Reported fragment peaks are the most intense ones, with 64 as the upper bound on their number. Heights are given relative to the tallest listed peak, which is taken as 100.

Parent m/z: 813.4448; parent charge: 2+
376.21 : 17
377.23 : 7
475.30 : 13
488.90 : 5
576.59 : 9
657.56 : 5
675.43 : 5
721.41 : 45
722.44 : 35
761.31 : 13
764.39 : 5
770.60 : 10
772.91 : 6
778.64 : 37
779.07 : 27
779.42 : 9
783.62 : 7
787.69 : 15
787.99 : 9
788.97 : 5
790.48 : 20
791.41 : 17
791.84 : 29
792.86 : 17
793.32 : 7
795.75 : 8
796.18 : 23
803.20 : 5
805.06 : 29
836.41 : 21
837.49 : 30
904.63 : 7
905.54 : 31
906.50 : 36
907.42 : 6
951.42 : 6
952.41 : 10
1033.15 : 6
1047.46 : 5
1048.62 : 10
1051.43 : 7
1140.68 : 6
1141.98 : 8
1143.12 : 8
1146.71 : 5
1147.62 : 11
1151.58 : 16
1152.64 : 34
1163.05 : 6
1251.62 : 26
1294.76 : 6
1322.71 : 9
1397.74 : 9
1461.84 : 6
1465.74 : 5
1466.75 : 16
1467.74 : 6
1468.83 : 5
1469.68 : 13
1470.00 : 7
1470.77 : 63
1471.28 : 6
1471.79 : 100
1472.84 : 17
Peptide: (+304.21)-AVTVDDAAVFTGR (confidence 0.99)
Modifications: a TMTpro tag on the N-terminus; Elemental formula: C65[13C]7H117N17[15N]2O23; Error: +0.3 ppm; Intensity explained: 19%; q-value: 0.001; Source protein: Oxidoreductase (KY5_6929, A0A291QK96); Protein positions: 261-273; Organism: Streptomyces formicae; Measured neutral mass: 1624.875 Da; Order taken from the database: T3-V4, F10-R13
Ions assigned: [(376.21, "b1"), (475.30, "b2"), (657.56, "b4-H2O"), (675.43, "b4"), (721.41, "y7"), (790.48, "b5"), (836.41, "y8"), (905.54, "b6"), (951.42, "y9"), (1047.46, "b8"), (1146.71, "b9"), (1151.58, "y11")]

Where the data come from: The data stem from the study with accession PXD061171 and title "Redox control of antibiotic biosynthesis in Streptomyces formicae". Sample from Streptomyces formicae. Conditions of this sample: material: whole-cell biomass; medium: SFM agar; time: 5 days growth. For digestion, trypsin was used. Which instrument and fragmentation? Orbitrap Eclipse and CID. Expect fragment mass errors of up to 0.5 m/z.